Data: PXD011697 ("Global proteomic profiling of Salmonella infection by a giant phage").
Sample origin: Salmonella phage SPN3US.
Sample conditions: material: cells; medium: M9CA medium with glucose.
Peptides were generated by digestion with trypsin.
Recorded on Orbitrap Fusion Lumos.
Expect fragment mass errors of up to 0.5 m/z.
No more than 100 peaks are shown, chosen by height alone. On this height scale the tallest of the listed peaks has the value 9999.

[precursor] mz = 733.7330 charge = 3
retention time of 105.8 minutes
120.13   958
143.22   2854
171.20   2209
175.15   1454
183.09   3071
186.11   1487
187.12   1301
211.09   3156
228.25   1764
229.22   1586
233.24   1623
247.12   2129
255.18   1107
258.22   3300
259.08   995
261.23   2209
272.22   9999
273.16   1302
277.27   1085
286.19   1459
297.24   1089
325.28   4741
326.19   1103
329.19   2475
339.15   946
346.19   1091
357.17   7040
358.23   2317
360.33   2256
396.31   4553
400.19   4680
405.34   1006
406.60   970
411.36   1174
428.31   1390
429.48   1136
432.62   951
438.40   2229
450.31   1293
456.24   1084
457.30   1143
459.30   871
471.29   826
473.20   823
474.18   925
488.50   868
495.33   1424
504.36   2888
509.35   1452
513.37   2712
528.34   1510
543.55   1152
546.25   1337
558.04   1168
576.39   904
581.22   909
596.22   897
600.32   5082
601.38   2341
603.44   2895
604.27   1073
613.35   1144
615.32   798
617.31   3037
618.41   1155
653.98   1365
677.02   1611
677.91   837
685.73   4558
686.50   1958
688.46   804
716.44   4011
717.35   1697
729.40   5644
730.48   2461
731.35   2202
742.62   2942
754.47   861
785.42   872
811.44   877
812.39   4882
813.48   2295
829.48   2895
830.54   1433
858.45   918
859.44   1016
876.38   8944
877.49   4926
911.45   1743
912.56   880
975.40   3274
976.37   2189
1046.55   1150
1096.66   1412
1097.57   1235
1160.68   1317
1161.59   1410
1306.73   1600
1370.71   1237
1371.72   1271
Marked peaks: 175.15 = y1 +R, 272.22 = y2 +P, 400.19 = y3 +Q, 513.37 = y4 +L, 600.32 = y5 +S, 729.40 = y6 +E, 876.38 = y7 +M[Oxidation], 975.40 = y8 +V, 1046.55 = y9 +A, 1160.68 = y10 +N, 1370.71 = y12 +PL, 685.73 = y12(2+), 742.62 = y13(2+) +L, 171.20 = b2 +VA, 357.17 = b4 +GE, 456.24 = b5 +V, 716.44 = b7 +FI, 829.48 = b8 +L, 613.35 = b12(2+), 255.18 = y2-17, 495.33 = y4-18, 858.45 = y7-18, 859.44 = y7-17, 339.15 = b4-18, 811.44 = b8-18, 329.19 = a4, 120.13 = imm. F, 358.23 = b4 13C, 601.38 = y5 13C, 717.35 = b7 13C, 730.48 = y6 13C, 830.54 = b8 13C, 877.49 = y7 13C, 976.37 = y8 13C, 1371.72 = y12 13C
Peptide call: VAGEVFILPLNAVM[Oxidation]ESLQPR
How sure: 0.99
Molecular formula: C99H163N25O29S
Theoretical neutral mass: 2198.1769 Da
Error: +0.1 ppm
Intensity explained: 48%
Bonds covered: 15 of 19
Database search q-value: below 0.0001